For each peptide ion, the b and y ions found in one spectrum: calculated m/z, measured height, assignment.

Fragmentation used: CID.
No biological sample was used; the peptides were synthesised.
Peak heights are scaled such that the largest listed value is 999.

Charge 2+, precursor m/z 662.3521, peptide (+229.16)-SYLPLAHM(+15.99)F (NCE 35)
m=313.122 h=80 = y2
m=366.181 h=20 = y6++
m=450.181 h=150 = y3
m=480.266 h=90 = b2
m=506.295 h=629 = b7++
m=521.218 h=80 = y4
m=579.813 h=999 = b8++
m=593.350 h=200 = b3
m=634.302 h=40 = y5
m=690.402 h=10 = b4
m=731.354 h=100 = y6
m=803.486 h=170 = b5
m=844.439 h=10 = y7
m=874.524 h=500 = b6
m=1011.582 h=130 = b7

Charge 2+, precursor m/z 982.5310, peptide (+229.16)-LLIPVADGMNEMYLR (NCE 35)
m=343.254 h=150 = b1
m=456.338 h=360 = b2
m=478.720 h=20 = y7++
m=569.422 h=480 = b3
m=582.307 h=50 = y4
m=600.263 h=10 = y10++
m=666.475 h=10 = b4
m=698.323 h=10 = y12++
m=711.349 h=10 = y5
m=765.544 h=100 = b5
m=825.392 h=20 = y6
m=836.581 h=40 = b6
m=951.608 h=220 = b7
m=956.433 h=10 = y7
m=1013.454 h=350 = y8
m=1128.481 h=40 = y9
m=1139.670 h=10 = b9
m=1199.518 h=90 = y10
m=1298.587 h=20 = y11
m=1382.755 h=30 = b11
m=1395.640 h=999 = y12
m=1508.724 h=130 = y13
m=1513.796 h=10 = b12
m=1621.808 h=130 = y14
m=1789.943 h=30 = b14

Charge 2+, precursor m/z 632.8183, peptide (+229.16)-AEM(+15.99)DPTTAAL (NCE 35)
m=203.139 h=143 = y2
m=274.176 h=143 = y3
m=375.224 h=143 = y4
m=573.324 h=713 = y6
m=577.285 h=999 = b3
m=692.312 h=285 = b4
m=890.413 h=285 = b6
m=991.460 h=428 = b7
m=1062.497 h=713 = b8

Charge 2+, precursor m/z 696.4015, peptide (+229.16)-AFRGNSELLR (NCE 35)
m=288.203 h=87 = y2
m=301.207 h=87 = b1
m=366.206 h=43 = y6++
m=401.287 h=695 = y3
m=431.740 h=87 = b6++
m=448.276 h=130 = b2
m=472.767 h=87 = y8++
m=496.262 h=217 = b7++
m=530.330 h=87 = y4
m=546.301 h=87 = y9++
m=552.804 h=261 = b8++
m=604.377 h=261 = b3
m=609.346 h=695 = b9++
m=617.362 h=217 = y5
m=661.398 h=87 = b4
m=731.405 h=43 = y6
m=775.441 h=87 = b5
m=788.426 h=434 = y7
m=862.473 h=87 = b6
m=944.527 h=43 = y8
m=991.516 h=695 = b7
m=1104.600 h=174 = b8
m=1217.684 h=999 = b9

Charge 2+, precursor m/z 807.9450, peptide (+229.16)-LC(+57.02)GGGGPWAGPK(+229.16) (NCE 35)
m=343.254 h=230 = b1
m=376.276 h=370 = y1
m=471.274 h=40 = y7++
m=473.328 h=500 = y2
m=503.285 h=190 = b2
m=530.350 h=999 = y3
m=556.806 h=30 = y10++
m=560.306 h=100 = b3
m=601.387 h=390 = y4
m=617.328 h=190 = b4
m=674.349 h=250 = b5
m=731.371 h=500 = b6
m=787.466 h=120 = y5
m=828.424 h=30 = b7
m=884.519 h=290 = y6
m=941.541 h=160 = y7
m=998.562 h=180 = y8
m=1014.503 h=519 = b8
m=1055.583 h=110 = y9
m=1085.540 h=809 = b9
m=1112.605 h=280 = y10
m=1142.561 h=360 = b10
m=1239.614 h=80 = b11
m=1272.636 h=430 = y11

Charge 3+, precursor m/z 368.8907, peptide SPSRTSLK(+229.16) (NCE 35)
m=185.092 h=82 = b2
m=214.616 h=10 = b4++
m=245.184 h=51 = y2++
m=265.140 h=20 = b5++
m=288.700 h=10 = y3++
m=308.656 h=92 = b6++
m=339.223 h=41 = y4++
m=376.276 h=377 = y1
m=417.274 h=31 = y5++
m=428.225 h=31 = b4
m=460.790 h=999 = y6++
m=489.360 h=112 = y2
m=509.316 h=234 = y7++
m=529.273 h=10 = b5
m=576.392 h=10 = y3
m=616.305 h=51 = b6

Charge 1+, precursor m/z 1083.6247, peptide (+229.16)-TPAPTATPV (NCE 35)
m=331.218 h=40 = b1
m=499.308 h=200 = b3
m=585.324 h=90 = y6
m=697.408 h=110 = b5
m=753.414 h=250 = y8
m=768.445 h=390 = b6
m=869.493 h=999 = b7
m=966.546 h=10 = b8

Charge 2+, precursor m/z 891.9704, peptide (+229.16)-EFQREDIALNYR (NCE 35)
m=338.182 h=30 = y2
m=359.213 h=50 = b1
m=452.225 h=30 = y3
m=506.281 h=40 = b2
m=517.759 h=70 = b6++
m=565.309 h=30 = y4
m=574.301 h=30 = b7++
m=575.304 h=20 = y9++
m=609.819 h=50 = b8++
m=634.340 h=50 = b3
m=636.346 h=70 = y5
m=639.333 h=10 = y10++
m=666.361 h=60 = b9++
m=712.868 h=480 = y11++
m=723.383 h=240 = b10++
m=749.430 h=999 = y6
m=790.441 h=80 = b4
m=804.915 h=110 = b11++
m=864.457 h=130 = y7
m=919.484 h=70 = b5
m=993.500 h=90 = y8
m=1034.510 h=829 = b6
m=1147.594 h=40 = b7
m=1149.601 h=20 = y9
m=1218.632 h=30 = b8
m=1331.716 h=40 = b9
m=1424.728 h=10 = y11
m=1445.759 h=40 = b10
m=1608.822 h=70 = b11

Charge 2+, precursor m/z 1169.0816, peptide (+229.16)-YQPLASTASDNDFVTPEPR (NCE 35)
m=393.234 h=128 = b1
m=498.267 h=102 = y4
m=521.292 h=551 = b2
m=599.315 h=154 = y5
m=618.345 h=64 = b3
m=638.794 h=64 = y11++
m=698.383 h=51 = y6
m=731.429 h=218 = b4
m=802.466 h=192 = b5
m=803.871 h=26 = y15++
m=845.452 h=935 = y7
m=889.498 h=166 = b6
m=960.479 h=102 = y8
m=972.969 h=77 = y18++
m=990.546 h=90 = b7
m=1061.583 h=909 = b8
m=1074.521 h=807 = y9
m=1148.615 h=26 = b9
m=1189.548 h=26 = y10
m=1263.642 h=717 = b10
m=1276.580 h=154 = y11
m=1347.618 h=154 = y12
m=1377.685 h=64 = b11
m=1448.665 h=154 = y13
m=1492.712 h=666 = b12
m=1535.697 h=359 = y14
m=1606.734 h=154 = y15
m=1639.780 h=102 = b13
m=1719.818 h=26 = y16
m=1738.849 h=205 = b14
m=1816.871 h=999 = y17
m=1839.896 h=154 = b15
m=1944.930 h=90 = y18

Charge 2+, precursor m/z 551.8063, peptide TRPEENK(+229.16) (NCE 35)
m=258.156 h=280 = b2
m=376.276 h=100 = y1
m=423.232 h=649 = y5++
m=484.251 h=160 = b4
m=490.319 h=310 = y2
m=501.283 h=80 = y6++
m=613.294 h=190 = b5
m=619.361 h=310 = y3
m=727.337 h=60 = b6
m=748.404 h=40 = y4
m=845.457 h=999 = y5

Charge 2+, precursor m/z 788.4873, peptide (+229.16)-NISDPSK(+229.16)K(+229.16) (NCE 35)
m=344.213 h=80 = b1
m=376.276 h=70 = y1
m=457.297 h=60 = b2
m=459.313 h=310 = y4++
m=516.826 h=10 = y5++
m=544.329 h=70 = b3
m=560.342 h=20 = y6++
m=600.853 h=90 = b7++
m=616.884 h=20 = y7++
m=659.356 h=879 = b4
m=733.534 h=40 = y2
m=756.409 h=410 = b5
m=820.566 h=20 = y3
m=843.441 h=10 = b6
m=917.618 h=999 = y4
m=1032.645 h=30 = y5
m=1119.677 h=80 = y6
m=1200.699 h=30 = b7
m=1232.761 h=20 = y7

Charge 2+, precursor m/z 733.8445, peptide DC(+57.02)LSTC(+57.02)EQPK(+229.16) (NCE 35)
m=276.065 h=36 = b2
m=376.276 h=72 = y1
m=389.149 h=36 = b3
m=473.328 h=999 = y2
m=476.181 h=36 = b4
m=496.258 h=12 = y6++
m=539.774 h=12 = y7++
m=577.229 h=24 = b5
m=596.316 h=84 = y8++
m=601.387 h=132 = y3
m=676.331 h=36 = y9++
m=866.302 h=72 = b7
m=890.460 h=132 = y5
m=991.508 h=120 = y6
m=994.360 h=325 = b8
m=1078.540 h=144 = y7
m=1091.413 h=12 = b9
m=1191.624 h=12 = y8

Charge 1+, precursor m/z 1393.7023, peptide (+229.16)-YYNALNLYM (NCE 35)
m=393.234 h=10 = b1
m=556.297 h=70 = b2
m=670.340 h=170 = b3
m=741.377 h=270 = b4
m=854.461 h=330 = b5
m=968.504 h=659 = b6
m=1081.588 h=999 = b7
m=1244.651 h=759 = b8